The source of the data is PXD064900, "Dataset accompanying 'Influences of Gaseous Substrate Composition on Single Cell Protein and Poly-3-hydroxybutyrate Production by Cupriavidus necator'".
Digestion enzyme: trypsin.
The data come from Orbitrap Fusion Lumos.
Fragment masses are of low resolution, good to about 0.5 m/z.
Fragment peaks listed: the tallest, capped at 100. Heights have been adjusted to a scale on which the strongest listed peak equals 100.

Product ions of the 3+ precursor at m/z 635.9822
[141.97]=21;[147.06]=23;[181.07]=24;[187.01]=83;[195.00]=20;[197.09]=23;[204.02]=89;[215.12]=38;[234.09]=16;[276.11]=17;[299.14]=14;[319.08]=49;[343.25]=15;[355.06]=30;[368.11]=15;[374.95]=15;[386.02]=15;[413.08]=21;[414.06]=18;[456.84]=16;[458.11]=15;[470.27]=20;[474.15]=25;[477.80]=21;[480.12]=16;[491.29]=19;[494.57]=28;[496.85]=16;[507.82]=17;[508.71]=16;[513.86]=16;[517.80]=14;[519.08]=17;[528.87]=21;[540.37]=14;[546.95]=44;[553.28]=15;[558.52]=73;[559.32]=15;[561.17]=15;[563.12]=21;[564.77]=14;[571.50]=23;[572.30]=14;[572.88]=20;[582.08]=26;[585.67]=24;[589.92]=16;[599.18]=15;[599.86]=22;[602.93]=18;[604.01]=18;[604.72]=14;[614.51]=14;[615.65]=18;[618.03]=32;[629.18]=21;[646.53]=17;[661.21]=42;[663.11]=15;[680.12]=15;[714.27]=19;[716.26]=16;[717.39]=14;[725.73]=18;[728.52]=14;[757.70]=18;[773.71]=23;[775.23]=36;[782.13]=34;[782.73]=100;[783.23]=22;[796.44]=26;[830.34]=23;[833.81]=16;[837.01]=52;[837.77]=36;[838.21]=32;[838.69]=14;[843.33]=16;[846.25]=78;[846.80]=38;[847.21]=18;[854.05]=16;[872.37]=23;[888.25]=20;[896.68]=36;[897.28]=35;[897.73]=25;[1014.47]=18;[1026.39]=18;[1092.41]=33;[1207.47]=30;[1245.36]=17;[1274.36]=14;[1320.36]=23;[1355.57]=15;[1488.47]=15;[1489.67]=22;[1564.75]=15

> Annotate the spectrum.
147.06 [y1 +K], 204.02 [y2 +G], 319.08 [y3 +D], 1092.41 [y9], 546.95 [y9^2], 1207.47 [y10 +D], 604.72 [y10^2], 661.21 [y11^2 +L], 782.73 [y13^2 +DQ], 846.25 [y14^2 +Q], 896.68 [y15^2 +T], 215.12 [b2 +LT], 343.25 [b3 +Q], 458.11 [b4 +D], 187.01 [a2]

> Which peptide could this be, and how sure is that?
LTQDQLDNFRQEVDGK
Confidence: secure

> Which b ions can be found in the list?
b2, b3 and b4.

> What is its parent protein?
Pyruvate dehydrogenase E1 component (pdhA, Q59097), residues 164 to 179.

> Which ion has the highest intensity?
The ion y13^2 gives the peak at m/z 782.73; it corresponds to the last 13 residues (DQLDNFRQEVDGK), charge 2+.

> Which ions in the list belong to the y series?
y1, y2, y3, y9, y10, y11, y13, y14 and y15.